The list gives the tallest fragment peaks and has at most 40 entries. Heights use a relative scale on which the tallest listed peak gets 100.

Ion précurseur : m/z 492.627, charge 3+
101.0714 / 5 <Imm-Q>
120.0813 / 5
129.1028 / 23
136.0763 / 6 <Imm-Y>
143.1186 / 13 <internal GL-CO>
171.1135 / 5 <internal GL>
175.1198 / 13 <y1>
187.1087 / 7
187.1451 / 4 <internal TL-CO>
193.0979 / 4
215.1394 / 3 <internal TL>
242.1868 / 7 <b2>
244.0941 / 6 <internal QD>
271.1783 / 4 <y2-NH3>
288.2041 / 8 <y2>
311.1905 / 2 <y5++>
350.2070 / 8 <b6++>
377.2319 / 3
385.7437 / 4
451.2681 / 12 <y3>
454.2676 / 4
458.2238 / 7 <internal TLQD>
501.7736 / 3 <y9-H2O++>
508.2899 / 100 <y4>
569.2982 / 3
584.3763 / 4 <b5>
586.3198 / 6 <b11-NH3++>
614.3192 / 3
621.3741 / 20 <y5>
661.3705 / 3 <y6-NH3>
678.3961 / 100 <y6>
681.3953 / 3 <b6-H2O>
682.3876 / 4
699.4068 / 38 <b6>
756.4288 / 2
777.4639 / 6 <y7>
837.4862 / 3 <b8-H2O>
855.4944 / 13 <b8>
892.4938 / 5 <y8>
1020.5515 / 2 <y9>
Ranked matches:
1. LKTLQDVGLGYIR [98%]
PTMs: none
Calculated mass: 1474.8508 Da
Neutral mass: 1474.859 Da

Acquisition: Sample from Desulfofundulus sp. TPOSR. Experimental condition: strain: TPOSR (DSM 110707); genome: GCF_011393055.1; material: cells; treatment: lactate (20 mM) as electron donor; time: mid-exponential phase. Protease used: trypsin. MS/MS on Orbitrap Exploris 480, fragmentation by HCD.